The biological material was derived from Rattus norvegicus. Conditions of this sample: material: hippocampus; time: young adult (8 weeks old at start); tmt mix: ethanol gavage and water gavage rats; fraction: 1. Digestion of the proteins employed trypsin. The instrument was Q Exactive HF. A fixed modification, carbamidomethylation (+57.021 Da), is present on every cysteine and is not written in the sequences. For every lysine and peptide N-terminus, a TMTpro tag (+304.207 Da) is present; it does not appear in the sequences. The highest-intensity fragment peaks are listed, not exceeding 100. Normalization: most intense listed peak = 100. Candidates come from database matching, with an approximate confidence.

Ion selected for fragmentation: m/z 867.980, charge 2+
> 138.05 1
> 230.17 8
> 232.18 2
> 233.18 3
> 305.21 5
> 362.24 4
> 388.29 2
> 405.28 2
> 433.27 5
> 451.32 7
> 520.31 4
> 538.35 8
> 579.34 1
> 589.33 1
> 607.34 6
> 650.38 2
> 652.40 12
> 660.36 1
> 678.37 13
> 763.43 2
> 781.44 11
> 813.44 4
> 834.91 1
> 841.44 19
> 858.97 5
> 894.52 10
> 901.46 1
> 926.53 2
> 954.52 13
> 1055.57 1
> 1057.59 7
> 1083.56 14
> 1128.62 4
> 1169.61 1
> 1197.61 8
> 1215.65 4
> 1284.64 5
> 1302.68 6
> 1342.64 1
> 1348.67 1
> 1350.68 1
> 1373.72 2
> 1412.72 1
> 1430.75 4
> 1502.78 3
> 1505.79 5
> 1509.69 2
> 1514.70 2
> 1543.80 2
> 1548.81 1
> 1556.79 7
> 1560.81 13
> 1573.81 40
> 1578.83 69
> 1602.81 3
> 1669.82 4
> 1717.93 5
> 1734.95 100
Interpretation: GASSAYLENSK, confident, 99%
Calculated monoisotopic mass: 1733.9445 Da | Backbone bonds with an ion: 10 of 10 | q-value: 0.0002
Peak identities: 305.21 is intact tag | 362.24 is b1 | 405.28 is a2 | 433.27 is b2 | 451.32 is y1 | 520.31 is b3 | 538.35 is y2 | 579.34 is a4 | 589.33 is b4-H2O | 607.34 is b4 | 650.38 is a5 | 652.40 is y3 | 660.36 is b5-H2O | 678.37 is b5 | 763.43 is y4-H2O | 781.44 is y4 | 813.44 is a6 | 841.44 is b6 | 858.97 is parent-H2O(2+) | 894.52 is y5 | 926.53 is a7 | 954.52 is b7 | 1055.57 is a8 | 1057.59 is y6 | 1083.56 is b8 | 1128.62 is y7 | 1169.61 is a9 | 1197.61 is b9 | 1215.65 is y8 | 1284.64 is b10 | 1302.68 is y9 | 1373.72 is y10 | 1734.95 is parent